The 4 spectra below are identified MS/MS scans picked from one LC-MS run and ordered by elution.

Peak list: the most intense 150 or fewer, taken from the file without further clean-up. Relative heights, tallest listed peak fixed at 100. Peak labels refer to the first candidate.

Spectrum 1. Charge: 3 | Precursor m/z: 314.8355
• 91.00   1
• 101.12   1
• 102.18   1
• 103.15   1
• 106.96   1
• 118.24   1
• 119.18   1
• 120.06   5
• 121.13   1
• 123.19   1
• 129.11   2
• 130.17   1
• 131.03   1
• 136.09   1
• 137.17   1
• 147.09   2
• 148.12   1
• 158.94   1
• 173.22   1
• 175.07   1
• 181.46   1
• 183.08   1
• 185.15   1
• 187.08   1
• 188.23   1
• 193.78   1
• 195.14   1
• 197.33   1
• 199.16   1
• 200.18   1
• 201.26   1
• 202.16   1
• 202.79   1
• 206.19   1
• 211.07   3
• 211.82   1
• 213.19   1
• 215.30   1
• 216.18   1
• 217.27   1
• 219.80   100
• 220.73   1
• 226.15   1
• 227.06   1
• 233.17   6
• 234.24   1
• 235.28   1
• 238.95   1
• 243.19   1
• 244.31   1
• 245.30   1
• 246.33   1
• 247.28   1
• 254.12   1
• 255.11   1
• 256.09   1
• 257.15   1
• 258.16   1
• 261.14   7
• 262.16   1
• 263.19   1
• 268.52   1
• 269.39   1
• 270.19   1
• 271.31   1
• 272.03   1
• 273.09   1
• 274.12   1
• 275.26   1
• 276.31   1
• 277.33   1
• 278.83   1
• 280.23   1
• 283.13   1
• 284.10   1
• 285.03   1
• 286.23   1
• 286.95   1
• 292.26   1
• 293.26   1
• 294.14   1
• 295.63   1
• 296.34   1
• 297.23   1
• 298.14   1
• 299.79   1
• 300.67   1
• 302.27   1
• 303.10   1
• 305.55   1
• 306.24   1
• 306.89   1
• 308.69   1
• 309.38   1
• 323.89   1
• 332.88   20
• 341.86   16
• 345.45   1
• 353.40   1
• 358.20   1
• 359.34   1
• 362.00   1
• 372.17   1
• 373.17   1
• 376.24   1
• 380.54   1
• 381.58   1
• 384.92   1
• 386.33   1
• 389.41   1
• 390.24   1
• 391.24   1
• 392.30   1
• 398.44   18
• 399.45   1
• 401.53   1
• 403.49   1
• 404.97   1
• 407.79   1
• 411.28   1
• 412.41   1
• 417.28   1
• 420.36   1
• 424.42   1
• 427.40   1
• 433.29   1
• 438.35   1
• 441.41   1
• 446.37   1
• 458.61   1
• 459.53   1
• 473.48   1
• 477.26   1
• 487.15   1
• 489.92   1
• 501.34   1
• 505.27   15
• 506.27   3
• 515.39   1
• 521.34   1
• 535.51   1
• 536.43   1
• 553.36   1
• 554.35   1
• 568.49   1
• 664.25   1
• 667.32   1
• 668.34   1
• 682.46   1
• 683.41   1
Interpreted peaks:
219.80 → y3 2+
341.86 → y5 2+
398.44 → y6 2+
261.14 → b2
505.27 → b4
332.88 → y5-H2O 2+
233.17 → a2
506.27 → b4 iso1
Candidate: FLEDYKK 0.95

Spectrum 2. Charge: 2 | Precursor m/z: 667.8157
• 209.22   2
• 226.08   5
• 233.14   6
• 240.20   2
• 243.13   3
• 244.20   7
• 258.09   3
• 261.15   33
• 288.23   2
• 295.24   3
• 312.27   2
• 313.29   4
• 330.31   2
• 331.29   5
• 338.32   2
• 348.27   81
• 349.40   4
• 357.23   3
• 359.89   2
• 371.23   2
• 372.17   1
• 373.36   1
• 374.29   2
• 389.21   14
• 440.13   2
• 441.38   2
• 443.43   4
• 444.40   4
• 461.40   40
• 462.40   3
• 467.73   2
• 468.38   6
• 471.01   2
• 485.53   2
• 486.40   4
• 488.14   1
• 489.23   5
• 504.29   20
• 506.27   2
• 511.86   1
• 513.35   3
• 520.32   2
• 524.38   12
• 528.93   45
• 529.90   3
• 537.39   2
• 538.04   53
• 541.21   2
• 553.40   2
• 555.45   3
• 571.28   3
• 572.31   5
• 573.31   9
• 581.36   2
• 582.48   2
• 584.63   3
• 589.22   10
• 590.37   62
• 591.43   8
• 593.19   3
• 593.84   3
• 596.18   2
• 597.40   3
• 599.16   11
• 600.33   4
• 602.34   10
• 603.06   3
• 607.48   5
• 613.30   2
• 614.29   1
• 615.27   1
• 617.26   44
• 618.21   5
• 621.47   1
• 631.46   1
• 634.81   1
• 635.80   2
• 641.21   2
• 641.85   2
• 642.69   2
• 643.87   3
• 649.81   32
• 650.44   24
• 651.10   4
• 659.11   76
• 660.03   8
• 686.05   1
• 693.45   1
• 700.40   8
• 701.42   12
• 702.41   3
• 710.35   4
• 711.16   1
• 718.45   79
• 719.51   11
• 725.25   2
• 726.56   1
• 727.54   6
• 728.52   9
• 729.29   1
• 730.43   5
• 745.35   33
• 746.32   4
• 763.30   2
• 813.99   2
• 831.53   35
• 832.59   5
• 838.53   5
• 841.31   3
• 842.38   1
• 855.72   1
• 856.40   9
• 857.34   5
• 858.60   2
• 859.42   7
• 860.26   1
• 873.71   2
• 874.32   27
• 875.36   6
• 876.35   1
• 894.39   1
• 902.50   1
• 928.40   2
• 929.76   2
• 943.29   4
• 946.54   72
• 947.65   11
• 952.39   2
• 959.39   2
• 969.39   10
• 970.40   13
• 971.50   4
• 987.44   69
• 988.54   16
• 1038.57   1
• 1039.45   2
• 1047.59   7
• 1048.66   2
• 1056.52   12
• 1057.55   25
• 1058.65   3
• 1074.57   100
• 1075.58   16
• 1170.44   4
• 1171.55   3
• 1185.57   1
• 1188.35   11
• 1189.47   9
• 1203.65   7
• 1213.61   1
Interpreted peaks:
348.27 → y3
461.40 → y4
590.37 → y5
718.45 → y6
831.53 → y7
946.54 → y8
1074.57 → y9
538.04 → y9 2+
1203.65 → y10
602.34 → y10 2+
389.21 → b3
504.29 → b4
617.26 → b5
745.35 → b6
874.32 → b7
987.44 → b8
330.31 → y3-H2O
331.29 → y3-NH3
572.31 → y5-H2O
573.31 → y5-NH3
700.40 → y6-H2O
701.42 → y6-NH3
856.40 → b7-H2O
969.39 → b8-H2O
970.40 → b8-NH3
1056.52 → b9-H2O
233.14 → a2
261.15 → b2 or y2
1057.55 → b9-NH3 or y9-NH3
659.11 → precursor-H2O 2+
462.40 → y4 iso1
591.43 → y5 iso1
618.21 → b5 iso1
702.41 → y6-NH3 iso1
719.51 → y6 iso1
746.32 → b6 iso1
832.59 → y7 iso1
875.36 → b7 iso1
947.65 → y8 iso1
971.50 → b8-NH3 iso1
988.54 → b8 iso1
1075.58 → y9 iso1
Candidate: MEQDLQELSNK 0.99

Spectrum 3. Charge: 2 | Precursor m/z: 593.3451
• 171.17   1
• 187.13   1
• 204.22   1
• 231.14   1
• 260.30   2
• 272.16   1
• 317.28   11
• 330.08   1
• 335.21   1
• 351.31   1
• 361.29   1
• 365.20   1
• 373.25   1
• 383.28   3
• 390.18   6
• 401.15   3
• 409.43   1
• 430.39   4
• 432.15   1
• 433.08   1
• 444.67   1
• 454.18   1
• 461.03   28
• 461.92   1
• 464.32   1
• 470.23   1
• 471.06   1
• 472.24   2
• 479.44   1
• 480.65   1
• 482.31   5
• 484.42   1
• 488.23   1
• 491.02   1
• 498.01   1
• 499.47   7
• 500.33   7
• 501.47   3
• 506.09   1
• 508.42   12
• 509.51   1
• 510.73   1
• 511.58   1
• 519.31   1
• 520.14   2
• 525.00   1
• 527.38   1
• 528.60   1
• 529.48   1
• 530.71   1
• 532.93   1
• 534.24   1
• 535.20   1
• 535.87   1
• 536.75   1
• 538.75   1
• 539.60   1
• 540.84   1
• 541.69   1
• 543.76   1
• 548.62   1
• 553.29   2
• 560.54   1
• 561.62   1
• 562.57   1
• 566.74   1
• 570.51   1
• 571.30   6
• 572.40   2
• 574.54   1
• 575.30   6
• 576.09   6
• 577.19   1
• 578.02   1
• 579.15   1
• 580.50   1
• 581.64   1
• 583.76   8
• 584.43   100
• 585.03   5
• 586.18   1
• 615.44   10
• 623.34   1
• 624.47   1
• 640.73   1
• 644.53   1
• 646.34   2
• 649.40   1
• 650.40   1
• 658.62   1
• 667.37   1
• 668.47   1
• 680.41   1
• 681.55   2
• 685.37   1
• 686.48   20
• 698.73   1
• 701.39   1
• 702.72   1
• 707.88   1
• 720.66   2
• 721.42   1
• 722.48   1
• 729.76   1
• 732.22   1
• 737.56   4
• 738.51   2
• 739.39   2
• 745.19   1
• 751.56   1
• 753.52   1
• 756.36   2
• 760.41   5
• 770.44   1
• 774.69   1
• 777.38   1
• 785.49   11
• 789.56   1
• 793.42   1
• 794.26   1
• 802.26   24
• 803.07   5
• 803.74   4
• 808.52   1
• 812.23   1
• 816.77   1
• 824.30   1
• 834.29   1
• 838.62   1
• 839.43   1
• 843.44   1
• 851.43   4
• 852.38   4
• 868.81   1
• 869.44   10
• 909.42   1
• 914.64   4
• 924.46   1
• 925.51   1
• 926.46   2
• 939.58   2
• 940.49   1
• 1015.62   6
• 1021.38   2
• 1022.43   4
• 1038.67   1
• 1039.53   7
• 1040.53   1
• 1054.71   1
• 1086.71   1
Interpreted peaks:
317.28 → y3
430.39 → y4
615.44 → y6
686.48 → y7
785.49 → y8
914.64 → y9
1015.62 → y10
508.42 → y10 2+
401.15 → b4
500.33 → b5
571.30 → b6
756.36 → b8
869.44 → b9
1039.53 → b11
383.28 → b4-H2O
482.31 → b5-H2O
553.29 → b6-H2O
851.43 → b9-H2O
584.43 → precursor-H2O 2+
572.40 → b6 iso1
1040.53 → b11 iso1
Candidate: VATEVANAIGLK 0.99

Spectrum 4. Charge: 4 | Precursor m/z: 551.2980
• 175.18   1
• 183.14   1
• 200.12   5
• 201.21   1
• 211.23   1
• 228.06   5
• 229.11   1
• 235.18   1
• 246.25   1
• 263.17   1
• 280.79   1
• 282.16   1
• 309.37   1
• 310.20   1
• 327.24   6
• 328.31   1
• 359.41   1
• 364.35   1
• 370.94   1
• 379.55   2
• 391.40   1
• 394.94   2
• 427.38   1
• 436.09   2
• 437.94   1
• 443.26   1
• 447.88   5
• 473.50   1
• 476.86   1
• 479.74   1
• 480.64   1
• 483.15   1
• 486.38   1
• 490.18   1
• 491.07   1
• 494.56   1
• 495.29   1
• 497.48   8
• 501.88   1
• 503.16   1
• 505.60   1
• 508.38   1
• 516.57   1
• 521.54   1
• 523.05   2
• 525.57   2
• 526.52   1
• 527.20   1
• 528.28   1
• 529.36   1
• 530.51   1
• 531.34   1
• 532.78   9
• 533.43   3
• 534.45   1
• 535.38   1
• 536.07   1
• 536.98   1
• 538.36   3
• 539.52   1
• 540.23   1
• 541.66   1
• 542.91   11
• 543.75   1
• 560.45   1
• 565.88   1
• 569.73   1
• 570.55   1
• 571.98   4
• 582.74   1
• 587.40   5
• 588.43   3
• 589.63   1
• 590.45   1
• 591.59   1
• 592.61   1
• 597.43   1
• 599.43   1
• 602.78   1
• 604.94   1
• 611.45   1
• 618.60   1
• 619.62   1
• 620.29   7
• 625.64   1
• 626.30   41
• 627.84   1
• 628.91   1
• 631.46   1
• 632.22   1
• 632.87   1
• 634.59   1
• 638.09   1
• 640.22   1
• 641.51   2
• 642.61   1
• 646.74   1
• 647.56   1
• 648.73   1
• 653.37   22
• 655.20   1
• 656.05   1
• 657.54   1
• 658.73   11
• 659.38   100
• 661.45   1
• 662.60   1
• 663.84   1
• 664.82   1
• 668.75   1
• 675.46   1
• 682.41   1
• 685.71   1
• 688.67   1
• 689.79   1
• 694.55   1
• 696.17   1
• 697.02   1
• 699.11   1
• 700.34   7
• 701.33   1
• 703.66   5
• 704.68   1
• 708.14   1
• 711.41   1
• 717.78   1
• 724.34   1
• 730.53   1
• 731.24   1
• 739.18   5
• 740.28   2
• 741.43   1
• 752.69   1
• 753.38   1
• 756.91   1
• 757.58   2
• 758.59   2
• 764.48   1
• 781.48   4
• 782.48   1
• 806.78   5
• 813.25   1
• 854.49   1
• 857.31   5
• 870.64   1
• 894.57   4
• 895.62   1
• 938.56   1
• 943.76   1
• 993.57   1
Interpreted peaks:
806.78 → y14 2+
857.31 → y15 2+
571.98 → y15 3+
626.30 → y16 3+
659.38 → y17 3+
228.06 → b2
327.24 → b3
200.12 → a2
653.37 → y17-H2O 3+ or y17-NH3 3+
Candidate: NLVYTPHIYVVDLDIDGKK 0.85

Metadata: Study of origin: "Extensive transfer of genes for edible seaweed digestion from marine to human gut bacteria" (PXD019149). The sample was obtained from Bacteroides thetaiotaomicron. Bacteroides thetaiotaomicron strain 3731 was grown on seaweed-derived carrageenan or galactose as the sole carbon source, in triplicate. Soluble, secreted and membrane proteomes were enriched and analysed by LC-MS/MS to find proteins used in seaweed polysaccharide degradation. Recorded for this sample: strain: 3731. The peptides result from digestion with trypsin. Acquired on LTQ Orbitrap Classic with CID. Fragment tolerance: 0.5 m/z.